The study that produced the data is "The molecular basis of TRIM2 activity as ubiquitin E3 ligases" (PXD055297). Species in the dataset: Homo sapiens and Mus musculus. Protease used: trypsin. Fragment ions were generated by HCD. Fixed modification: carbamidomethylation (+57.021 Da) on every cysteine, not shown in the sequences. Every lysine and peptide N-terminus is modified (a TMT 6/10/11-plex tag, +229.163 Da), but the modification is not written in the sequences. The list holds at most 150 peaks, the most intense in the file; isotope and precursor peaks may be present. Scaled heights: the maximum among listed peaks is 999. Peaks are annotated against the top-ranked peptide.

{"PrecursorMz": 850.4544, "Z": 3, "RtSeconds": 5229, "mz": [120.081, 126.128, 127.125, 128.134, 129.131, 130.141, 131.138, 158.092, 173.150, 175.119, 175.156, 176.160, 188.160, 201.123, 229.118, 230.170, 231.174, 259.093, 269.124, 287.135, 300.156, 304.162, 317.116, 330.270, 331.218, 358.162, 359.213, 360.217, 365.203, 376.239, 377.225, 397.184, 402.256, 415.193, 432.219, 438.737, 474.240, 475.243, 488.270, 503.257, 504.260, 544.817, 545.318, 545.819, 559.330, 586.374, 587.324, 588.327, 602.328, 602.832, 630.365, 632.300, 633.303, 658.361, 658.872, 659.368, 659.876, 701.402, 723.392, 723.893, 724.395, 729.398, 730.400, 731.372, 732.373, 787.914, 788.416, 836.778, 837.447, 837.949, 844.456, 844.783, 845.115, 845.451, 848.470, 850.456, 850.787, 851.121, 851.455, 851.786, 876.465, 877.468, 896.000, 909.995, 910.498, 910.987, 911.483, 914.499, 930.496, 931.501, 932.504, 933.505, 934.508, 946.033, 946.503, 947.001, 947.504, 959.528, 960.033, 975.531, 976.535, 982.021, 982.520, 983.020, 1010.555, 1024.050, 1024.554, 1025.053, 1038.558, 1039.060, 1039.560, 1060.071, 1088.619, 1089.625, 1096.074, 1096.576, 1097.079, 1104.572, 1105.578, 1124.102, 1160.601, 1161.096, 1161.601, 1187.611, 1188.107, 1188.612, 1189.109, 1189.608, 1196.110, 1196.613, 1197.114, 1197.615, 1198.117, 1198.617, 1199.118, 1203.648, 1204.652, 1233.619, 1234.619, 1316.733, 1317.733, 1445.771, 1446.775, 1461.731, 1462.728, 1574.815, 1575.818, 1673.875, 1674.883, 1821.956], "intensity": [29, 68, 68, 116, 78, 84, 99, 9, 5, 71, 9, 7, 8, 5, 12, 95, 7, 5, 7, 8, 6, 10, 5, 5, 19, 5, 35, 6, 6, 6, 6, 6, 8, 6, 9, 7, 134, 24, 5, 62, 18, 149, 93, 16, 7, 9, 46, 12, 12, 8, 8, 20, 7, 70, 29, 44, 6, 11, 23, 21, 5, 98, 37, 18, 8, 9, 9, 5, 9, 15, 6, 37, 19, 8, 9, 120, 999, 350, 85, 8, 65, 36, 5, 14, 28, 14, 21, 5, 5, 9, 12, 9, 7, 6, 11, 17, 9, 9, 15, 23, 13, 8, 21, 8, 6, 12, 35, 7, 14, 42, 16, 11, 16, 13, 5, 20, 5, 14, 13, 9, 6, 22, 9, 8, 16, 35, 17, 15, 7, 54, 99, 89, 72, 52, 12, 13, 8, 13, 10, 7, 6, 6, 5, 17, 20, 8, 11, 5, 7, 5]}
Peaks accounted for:
| m/z | ion |
|---|---|
| 175.119 | y1+ |
| 304.162 | y2+ |
| 432.219 | y3+ |
| 503.257 | y4+ |
| 632.300 | y5+ |
| 731.372 | y6+ |
| 1088.619 | y7+ |
| 544.817 | y7++ |
| 1203.648 | y8+ |
| 602.328 | y8++ |
| 1316.733 | y9+ |
| 658.872 | y9++ |
| 1445.771 | y10+ |
| 723.392 | y10++ |
| 1574.815 | y11+ |
| 787.914 | y11++ |
| 1673.875 | y12+ |
| 837.447 | y12++ |
| 910.987 | y13++ |
| 946.503 | y14++ |
| 982.021 | y15++ |
| 1038.558 | y16++ |
| 1096.074 | y17++ |
| 359.213 | b1+ |
| 474.240 | b2+ |
| 587.324 | b3+ |
| 658.361 | b4+ |
| 729.398 | b5+ |
| 876.465 | b6+ |
| 975.531 | b7+ |
| 1104.572 | b8+ |
| 1233.619 | b9+ |
| 1461.731 | b11+ |
| 909.995 | b12++ |
| 959.528 | b13++ |
| 1024.050 | b14++ |
| 158.092 | y1-NH3+ |
| 287.135 | y2-NH3+ |
| 415.193 | y3-NH3+ |
| 331.218 | a1+ |
| 559.330 | a3+ |
| 630.365 | a4+ |
| 701.402 | a5+ |
| 848.470 | a6+ |
| 844.456 | precursor-H2O+++ |
| 844.783 | precursor-NH3+++ |
| 850.456 | precursor+++ |
| 201.123 | int(DL-CO) |
| 229.118 | int(DL) |
| 259.093 | int(EE) |
| 300.156 | int(DLA) |
| 358.162 | int(VEE) |
| 586.374 | int(LDK) |
| 120.081 | imm(F) |
| 230.170 | cleaved tag |
| 126.128 | reporter ion |
| 127.125 | reporter ion |
| 128.134 | reporter ion |
| 129.131 | reporter ion |
| 130.141 | reporter ion |
| 131.138 | reporter ion |
| 231.174 | cleaved tag isotope |
| 360.217 | b1+ isotope |
| 475.243 | b2+ isotope |
| 504.260 | y4+ isotope |
| 545.318 | y7++ isotope |
| 545.819 | y7++ 2nd isotope |
| 588.327 | b3+ isotope |
| 602.832 | y8++ isotope |
| 633.303 | y5+ isotope |
| 659.368 | y9++ isotope |
| 659.876 | y9++ 2nd isotope |
| 723.893 | y10++ isotope |
| 724.395 | y10++ 2nd isotope |
| 730.400 | b5+ isotope |
| 732.373 | y6+ isotope |
| 788.416 | y11++ isotope |
| 837.949 | y12++ isotope |
| 845.115 | precursor-NH3+++ isotope |
| 845.451 | precursor-NH3+++ 2nd isotope |
| 877.468 | b6+ isotope |
| 910.498 | b12++ isotope |
| 911.483 | y13++ isotope |
| 947.001 | y14++ isotope |
| 947.504 | y14++ 2nd isotope |
| 960.033 | b13++ isotope |
| 976.535 | b7+ isotope |
| 1089.625 | y7+ isotope |
| 1105.578 | b8+ isotope |
| 1204.652 | y8+ isotope |
| 1234.619 | b9+ isotope |
| 1317.733 | y9+ isotope |
| 1446.775 | y10+ isotope |
| 1462.728 | b11+ isotope |
| 1575.818 | y11+ isotope |
| 1674.883 | y12+ isotope |
Hits:
* EDLAAFVEELDKVEAQER (firm, 99%)
Modifications: only the fixed ones; Monoisotopic mass: 2548.3426 Da; Mass error: -0.5 ppm; Bonds covered: 17 of 17; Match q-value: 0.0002; Protein match: DNA topoisomerase 2-beta (Top2b, Q64511); Protein positions: 1175-1192; Taxon: Mus musculus